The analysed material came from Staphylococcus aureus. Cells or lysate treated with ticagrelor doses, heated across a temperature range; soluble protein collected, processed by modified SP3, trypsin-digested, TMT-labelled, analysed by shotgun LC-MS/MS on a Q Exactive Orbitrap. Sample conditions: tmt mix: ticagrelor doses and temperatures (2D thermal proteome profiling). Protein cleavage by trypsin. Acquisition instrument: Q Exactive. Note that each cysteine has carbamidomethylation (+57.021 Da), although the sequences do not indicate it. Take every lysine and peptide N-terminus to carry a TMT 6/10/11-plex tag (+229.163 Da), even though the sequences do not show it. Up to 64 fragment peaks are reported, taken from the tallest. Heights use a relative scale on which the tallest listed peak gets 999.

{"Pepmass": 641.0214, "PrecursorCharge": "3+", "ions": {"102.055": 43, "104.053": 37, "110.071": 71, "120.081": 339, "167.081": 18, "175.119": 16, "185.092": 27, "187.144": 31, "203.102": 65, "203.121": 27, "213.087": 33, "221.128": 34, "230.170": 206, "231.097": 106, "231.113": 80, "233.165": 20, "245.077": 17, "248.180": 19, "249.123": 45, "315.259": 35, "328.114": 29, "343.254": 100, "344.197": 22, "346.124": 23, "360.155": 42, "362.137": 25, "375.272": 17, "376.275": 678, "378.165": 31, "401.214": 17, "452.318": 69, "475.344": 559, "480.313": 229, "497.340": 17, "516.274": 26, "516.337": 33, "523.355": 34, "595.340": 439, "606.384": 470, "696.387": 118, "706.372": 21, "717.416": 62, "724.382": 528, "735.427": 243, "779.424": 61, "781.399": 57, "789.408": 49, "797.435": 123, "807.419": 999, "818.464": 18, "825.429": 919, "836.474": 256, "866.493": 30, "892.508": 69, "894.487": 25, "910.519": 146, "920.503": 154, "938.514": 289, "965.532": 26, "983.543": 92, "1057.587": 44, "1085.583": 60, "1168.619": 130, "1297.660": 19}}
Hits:
- LHDETLFTEMVK	99%
Mods: only the fixed ones; Chemical formula: C81[13C]8H143N17[15N]2O25S; Calculated mass: 1920.0432 Da; Error: -0.4 ppm; Share of listed intensity explained: 94%; Cleavages seen: 11 of 11; Observed mass: 1920.042 Da; Residues whose order the peaks leave open: none
Marked peaks: y1 (376.275) | y2 (475.344) | y3 (606.384) | y4 (735.427) | y5 (836.474) | y6 (983.543) | b1 (343.254) | b2 (480.313) | b3 (595.340) | b4 (724.382) | b5 (825.429) | b6 (938.514) | b7 (1085.583) | y4-H2O (717.416) | y5-H2O (818.464) | y6-H2O (965.532) | y11-NH3^2 (781.399) | b4-H2O (706.372) | b5-H2O (807.419) | b6-H2O (920.503) | b8-H2O (1168.619) | b9-H2O (1297.660) | a1 (315.259) | a2 (452.318) | a4 (696.387) | a5 (797.435) | a6 (910.519) | a7 (1057.587) | internal ET-CO (203.102) | internal ET-H2O (213.087) | internal FT-CO (221.128) | internal ET (231.097) | internal FT-H2O (231.113) | internal DE (245.077) | internal FT (249.123) | internal DET-H2O (328.114) | internal DET (346.124) | internal FTE-H2O (360.155) | internal TEM (362.137) | internal FTE (378.165) | Imm-E (102.055) | Imm-M (104.053) | Imm-H (110.071) | Imm-F (120.081) | whole tag (230.170)